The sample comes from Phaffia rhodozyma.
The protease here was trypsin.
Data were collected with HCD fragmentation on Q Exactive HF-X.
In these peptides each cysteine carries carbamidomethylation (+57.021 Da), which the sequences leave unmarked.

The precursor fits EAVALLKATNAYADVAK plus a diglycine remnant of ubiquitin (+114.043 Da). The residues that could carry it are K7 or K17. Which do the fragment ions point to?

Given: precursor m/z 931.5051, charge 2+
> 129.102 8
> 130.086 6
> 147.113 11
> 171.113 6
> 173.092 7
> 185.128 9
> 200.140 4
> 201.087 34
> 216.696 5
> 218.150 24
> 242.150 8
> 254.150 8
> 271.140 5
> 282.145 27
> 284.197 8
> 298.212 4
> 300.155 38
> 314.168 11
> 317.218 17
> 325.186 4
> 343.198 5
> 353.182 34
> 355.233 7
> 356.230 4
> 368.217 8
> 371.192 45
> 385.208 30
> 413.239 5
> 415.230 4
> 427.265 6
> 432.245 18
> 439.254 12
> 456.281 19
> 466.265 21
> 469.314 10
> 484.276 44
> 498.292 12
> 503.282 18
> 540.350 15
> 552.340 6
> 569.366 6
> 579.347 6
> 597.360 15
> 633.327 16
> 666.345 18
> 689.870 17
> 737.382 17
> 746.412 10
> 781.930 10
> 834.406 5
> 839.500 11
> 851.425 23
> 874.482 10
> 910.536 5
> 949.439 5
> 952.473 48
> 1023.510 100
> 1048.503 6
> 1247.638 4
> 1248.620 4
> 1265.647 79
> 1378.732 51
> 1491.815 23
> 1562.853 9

Modification site K7, peptide EAVALLK(gg)ATNAYADVAK. ion(s): y2 at 218.150, y9 at 952.473 and y10 at 1023.510 | fits: K7 | does not fit: K17.

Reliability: 0.99
Assigned peaks: y10 at 1023.510, y11 at 1265.647, y12 at 1378.732, y9 at 952.473, b4 at 371.192, b5 at 484.276, b3 at 300.155, b4-H2O at 353.182, b2 at 201.087, b3-H2O at 282.145, y2 at 218.150, y8 at 851.425, y13 at 1491.815, b5-H2O at 466.265, a5 at 456.281, y6 at 666.345, y4 at 432.245, y5 at 503.282, y12(2+) at 689.870, y3 at 317.218, y7 at 737.382, y11(2+) at 633.327, b6 at 597.360, int ALLK(gg) at 540.350, b7 at 839.500, y1 at 147.113, y13(2+) at 746.412, y14(2+) at 781.930, int LLK(gg) at 469.314, y14 at 1562.853, int AL at 185.128, y1-H2O at 129.102, int VAL at 284.197, int AVA at 242.150, int AVAL at 355.233, a2 at 173.092, int AV at 171.113, a6 at 569.366, int LK(gg)A at 427.265, b6-H2O at 579.347, y1-NH3 at 130.086, b8 at 910.536, a4 at 343.198, y8-NH3 at 834.406, y11-H2O at 1247.638, int K(gg)AT at 415.230, int LK(gg) at 356.230, y11-NH3 at 1248.620, int ALL at 298.212, y2-H2O at 200.140